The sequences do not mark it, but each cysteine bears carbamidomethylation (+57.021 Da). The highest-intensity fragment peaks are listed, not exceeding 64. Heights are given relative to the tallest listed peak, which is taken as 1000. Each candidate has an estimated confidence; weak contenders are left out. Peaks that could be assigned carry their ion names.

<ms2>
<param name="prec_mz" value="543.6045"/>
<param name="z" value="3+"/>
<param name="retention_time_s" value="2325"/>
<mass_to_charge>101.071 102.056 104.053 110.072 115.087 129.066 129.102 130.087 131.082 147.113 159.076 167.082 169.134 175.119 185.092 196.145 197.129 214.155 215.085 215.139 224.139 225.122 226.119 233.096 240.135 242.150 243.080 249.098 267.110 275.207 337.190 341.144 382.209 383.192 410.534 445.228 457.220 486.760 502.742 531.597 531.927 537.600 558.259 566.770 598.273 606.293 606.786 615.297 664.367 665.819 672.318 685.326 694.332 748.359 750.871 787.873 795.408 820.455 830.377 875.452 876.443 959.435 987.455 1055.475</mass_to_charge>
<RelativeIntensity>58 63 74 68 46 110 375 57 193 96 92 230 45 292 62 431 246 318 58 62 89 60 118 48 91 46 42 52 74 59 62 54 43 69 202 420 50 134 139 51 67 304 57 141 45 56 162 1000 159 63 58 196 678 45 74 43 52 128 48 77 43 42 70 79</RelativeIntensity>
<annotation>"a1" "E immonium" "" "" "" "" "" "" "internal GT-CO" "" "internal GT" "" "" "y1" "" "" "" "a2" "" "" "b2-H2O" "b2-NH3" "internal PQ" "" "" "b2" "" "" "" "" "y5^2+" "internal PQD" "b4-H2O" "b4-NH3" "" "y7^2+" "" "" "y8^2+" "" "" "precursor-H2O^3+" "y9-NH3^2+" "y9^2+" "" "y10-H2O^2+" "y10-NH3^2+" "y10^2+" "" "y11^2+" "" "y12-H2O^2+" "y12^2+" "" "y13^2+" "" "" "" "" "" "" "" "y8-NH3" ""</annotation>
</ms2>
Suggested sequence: QIGTPQDSEQVRDR, probability 0.99
Precursor mass error: +0.2 ppm; Matched intensity: 57%; Precursor neutral mass: 1627.792 Da

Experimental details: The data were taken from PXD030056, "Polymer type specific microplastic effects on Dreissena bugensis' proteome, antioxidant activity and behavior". The biological source of the sample is Dreissena rostriformis bugensis. Recorded for this sample: material: digestive gland. Cleaved with trypsin. The data come from Q Exactive HF-X.